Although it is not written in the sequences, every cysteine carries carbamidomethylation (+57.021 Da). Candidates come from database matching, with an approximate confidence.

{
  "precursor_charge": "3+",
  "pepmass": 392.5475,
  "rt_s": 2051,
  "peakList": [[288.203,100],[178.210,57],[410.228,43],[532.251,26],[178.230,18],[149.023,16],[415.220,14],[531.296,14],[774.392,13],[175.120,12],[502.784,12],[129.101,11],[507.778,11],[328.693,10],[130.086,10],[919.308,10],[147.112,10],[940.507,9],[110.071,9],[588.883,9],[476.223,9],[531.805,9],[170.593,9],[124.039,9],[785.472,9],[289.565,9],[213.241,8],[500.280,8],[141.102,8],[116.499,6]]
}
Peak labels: 175.12: y1, 288.20: y2, 328.69: y5^2, 410.23: y6^2, 500.28: y4, 531.30: y7^2, 532.25: internal YRPD
Candidate: NK(gg)YRPDLR 0.99
Mods: a diglycine remnant of ubiquitin on K2; Monoisotopic mass: 1174.6207 Da; Precursor mass error: -0.0 ppm; Intensity explained: 43%; Bond coverage: 6 of 7; From protein: Large ribosomal subunit protein eL28 (RPL28, P46779); Species: Homo sapiens; Observed mass: 1174.621 Da; Residues the ladder does not order: P5-D6

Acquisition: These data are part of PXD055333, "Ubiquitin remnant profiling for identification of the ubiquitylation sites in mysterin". The sample material stems from Homo sapiens. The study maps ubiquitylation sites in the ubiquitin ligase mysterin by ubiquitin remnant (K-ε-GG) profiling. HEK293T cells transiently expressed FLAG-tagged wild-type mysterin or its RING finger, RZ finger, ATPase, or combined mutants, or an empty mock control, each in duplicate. Sample conditions: strain: HEK293T; material: cells; genotype: mysterin ATPase mutant (K2426A/K2775A) overexpression; extract: K-ε-GG ubiquitin remnant peptide enrichment. Digest: trypsin. Spectra were acquired by HCD fragmentation; the instrument was Orbitrap Fusion Lumos.